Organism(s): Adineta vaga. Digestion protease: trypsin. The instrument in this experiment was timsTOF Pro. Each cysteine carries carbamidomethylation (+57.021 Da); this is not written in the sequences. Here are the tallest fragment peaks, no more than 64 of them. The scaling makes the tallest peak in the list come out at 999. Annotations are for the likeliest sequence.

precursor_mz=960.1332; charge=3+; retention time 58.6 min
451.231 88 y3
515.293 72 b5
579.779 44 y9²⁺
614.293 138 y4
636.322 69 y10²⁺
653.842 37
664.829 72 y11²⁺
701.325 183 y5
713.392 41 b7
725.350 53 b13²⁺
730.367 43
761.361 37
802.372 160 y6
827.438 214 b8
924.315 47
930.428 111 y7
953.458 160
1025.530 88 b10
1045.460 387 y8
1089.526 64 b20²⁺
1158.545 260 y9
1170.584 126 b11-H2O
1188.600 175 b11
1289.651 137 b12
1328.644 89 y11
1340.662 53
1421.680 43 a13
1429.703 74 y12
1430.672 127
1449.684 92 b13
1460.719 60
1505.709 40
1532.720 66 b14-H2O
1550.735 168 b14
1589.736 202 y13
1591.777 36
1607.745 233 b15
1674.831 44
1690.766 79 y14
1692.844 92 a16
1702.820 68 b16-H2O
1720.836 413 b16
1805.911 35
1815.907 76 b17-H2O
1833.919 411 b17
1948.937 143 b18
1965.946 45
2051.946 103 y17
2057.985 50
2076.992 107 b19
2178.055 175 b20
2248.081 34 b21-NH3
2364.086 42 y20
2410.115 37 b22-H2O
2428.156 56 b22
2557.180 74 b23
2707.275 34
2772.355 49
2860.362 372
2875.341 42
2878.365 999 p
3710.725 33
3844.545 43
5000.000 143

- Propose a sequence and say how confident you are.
  * VASTRPTNPTYTCTGLLDQTSYEFR (0.99)

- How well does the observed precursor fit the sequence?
  The theoretical value, m/z 960.1274, yields a relative error of +6.1 ppm.

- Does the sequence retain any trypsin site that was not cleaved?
  No, none.

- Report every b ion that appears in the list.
  b5, b7, b8, b10, b11, b12, b13, b14, b15, b16, b17, b18, b19, b20, b22 and b23.

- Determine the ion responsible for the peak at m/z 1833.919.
  m/z 1833.919 is due to b17, that is, the first 17 residues (VASTRPTNPTYTCTGLL), charge 1+.